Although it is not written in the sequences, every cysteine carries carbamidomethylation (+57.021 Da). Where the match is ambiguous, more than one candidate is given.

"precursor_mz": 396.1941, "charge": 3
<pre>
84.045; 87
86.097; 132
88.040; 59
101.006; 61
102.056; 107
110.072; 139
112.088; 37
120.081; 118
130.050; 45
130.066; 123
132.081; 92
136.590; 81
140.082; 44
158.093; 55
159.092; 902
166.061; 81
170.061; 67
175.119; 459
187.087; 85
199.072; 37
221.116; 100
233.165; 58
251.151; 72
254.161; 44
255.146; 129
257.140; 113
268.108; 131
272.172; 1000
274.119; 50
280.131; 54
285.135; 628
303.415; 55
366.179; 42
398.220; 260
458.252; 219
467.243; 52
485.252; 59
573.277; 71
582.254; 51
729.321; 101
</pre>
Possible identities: {"FHLSEDWPR": "firm"}
Mods: none
Formula: C55H75N15O15
Error: +3.2 ppm
Cleavages seen: 7 of 8
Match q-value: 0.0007
Protein match: Ammonia monooxygenase, subunit B (amoB, A0A0S4KWM9)
Protein's organism: Candidatus Nitrospira
Observed mass: 1185.560 Da
Explained peaks: E-H2O immonium (84.045) | L/I immonium (86.097) | D immonium (88.040) | E immonium (102.056) | H immonium (110.072) | R-NH3 immonium (112.088) | F immonium (120.081) | y2++ (136.590) | y1-NH3 (158.093) | W immonium (159.092) | y1 (175.119) | y3-NH3++ (221.116) | int. HL (251.151) | y2-H2O (254.161) | y2-NH3 (255.146) | a2 (257.140) | y2 (272.172) | b2 (285.135) | b3 (398.220) | y3 (458.252) | b4-H2O (467.243) | b4 (485.252) | y4 (573.277) | b6 (729.321)

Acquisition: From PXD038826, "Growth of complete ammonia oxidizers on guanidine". Sample from Candidatus Nitrospira inopinata. Protein cleavage by trypsin. Instrument: Q Exactive HF (fragmentation by HCD).